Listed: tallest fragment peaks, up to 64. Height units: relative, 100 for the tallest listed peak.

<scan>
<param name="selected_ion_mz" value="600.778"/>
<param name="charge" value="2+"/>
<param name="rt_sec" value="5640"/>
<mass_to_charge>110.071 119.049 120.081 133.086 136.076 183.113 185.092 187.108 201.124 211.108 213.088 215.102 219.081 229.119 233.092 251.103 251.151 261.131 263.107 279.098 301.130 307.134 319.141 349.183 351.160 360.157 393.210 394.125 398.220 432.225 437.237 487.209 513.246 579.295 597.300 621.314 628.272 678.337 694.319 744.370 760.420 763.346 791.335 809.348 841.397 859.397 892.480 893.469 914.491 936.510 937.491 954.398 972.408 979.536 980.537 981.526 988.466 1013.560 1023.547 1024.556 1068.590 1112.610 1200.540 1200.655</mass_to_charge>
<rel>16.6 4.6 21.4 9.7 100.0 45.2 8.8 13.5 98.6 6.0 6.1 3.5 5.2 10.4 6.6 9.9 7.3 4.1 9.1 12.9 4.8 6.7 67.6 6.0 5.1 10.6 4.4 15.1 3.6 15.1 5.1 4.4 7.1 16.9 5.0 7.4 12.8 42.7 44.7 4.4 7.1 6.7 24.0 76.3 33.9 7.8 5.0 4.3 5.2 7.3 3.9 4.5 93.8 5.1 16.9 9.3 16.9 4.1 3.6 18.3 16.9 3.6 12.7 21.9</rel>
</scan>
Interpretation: DPFYGPWYR 99%
Modifications: none | Calculated monoisotopic mass: 1199.5400 Da | Matched intensity: 24% | Bonds covered: 4 of 8 | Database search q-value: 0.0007 | From protein: Transmembrane protein 164 (TMEM164, Q5U3C3) | Residues: 245-253 | Measured neutral mass: 1199.541 Da
Peak assignments:
- 621.31: y4
- 678.34: y5
- 841.40: y6
- 988.47: y7
- 213.09: b2
- 360.16: b3
- 185.09: a2
- 1200.54: precursor
- 120.08: imm. F
- 136.08: imm. Y
Another precursor seems to contribute: EVYDDFLHY (2+), giving b2 229.12, y2 319.14, y3 432.23, y4 579.30, y5 694.32, y6 809.35, y7 972.41

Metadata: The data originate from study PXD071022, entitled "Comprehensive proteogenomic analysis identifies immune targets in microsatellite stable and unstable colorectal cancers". The analysed material came from Homo sapiens. Experimental condition: material: primary tumor tissue (colon); clinical group: colorectal adenocarcinoma; extract: HLA class I peptides (W6/32 immunoprecipitation). These are peptides measured without any protease digest. MS/MS acquired on Orbitrap Ascend.